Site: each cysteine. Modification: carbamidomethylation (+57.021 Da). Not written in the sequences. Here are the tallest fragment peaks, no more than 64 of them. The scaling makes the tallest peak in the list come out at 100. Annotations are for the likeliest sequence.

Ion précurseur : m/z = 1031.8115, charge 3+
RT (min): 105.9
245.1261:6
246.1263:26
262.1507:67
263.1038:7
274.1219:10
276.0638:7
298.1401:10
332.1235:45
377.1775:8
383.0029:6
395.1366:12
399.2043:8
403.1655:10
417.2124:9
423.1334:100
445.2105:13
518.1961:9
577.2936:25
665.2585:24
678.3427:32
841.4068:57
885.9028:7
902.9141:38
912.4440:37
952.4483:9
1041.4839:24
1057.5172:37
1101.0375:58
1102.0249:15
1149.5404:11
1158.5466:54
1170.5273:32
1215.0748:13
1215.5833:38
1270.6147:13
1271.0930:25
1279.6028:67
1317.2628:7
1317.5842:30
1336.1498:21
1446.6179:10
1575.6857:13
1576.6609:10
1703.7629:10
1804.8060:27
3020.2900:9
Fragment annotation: y2 +SR 262.1507 | y3 +D 377.1775 | y5 +SL 577.2936 | y6 +T 678.3427 | y7 +Y 841.4068 | y8 +A 912.4440 | y9 +E 1041.4839 | y10 +E 1170.5273 | y11 +F 1317.5842 | y13 +EE 1575.6857 | y14 +K 1703.7629 | y15 +T 1804.8060 | y15^2 902.9141 | y16^2 +V 952.4483 | y18^2 +PL 1057.5172 | y19^2 +S 1101.0375 | y20^2 +D 1158.5466 | y21^2 +I 1215.0748 | y22^2 +E 1279.6028 | y23^2 +I 1336.1498 | b2 +FD 263.1038 | b3 +C 423.1334 | b5 +IE 665.2585 | y2-NH3 245.1261 | y20-H2O^2 1149.5404 | y22-H2O^2 1270.6147 | y22-NH3^2 1271.0930 | a3 395.1366 | CI-CO internal 246.1263 | CI internal 274.1219 | DC internal 276.0638 | CIE internal 403.1655
Best candidate: FDCIEIDSPLVTKEEFEEAYTSLDSR
Confidence: 0.99
Lower-ranked matches: none
Precursor mass error: -1.5 ppm | Intensity explained: 82% | Cleavages seen: 20 of 25 | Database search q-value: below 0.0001 | Organism: Bacillus subtilis | Residues whose order the peaks leave open: F1-D2, P9-L10, S22-L23, S25-R26

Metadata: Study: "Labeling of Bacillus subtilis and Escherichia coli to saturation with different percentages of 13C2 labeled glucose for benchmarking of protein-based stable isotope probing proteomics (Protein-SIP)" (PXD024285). The study covers Escherichia coli and Bacillus subtilis subsp. subtilis 6051-HGW. Sample conditions: strain: ATCC 6051; material: cells; medium: Bacillus minimal medium with glucose; treatment: glucose-2-13C labeling; dose: 0% 13C2 glucose (natural abundance). Digest: trypsin. Spectra were recorded on Q Exactive Plus using HCD fragmentation.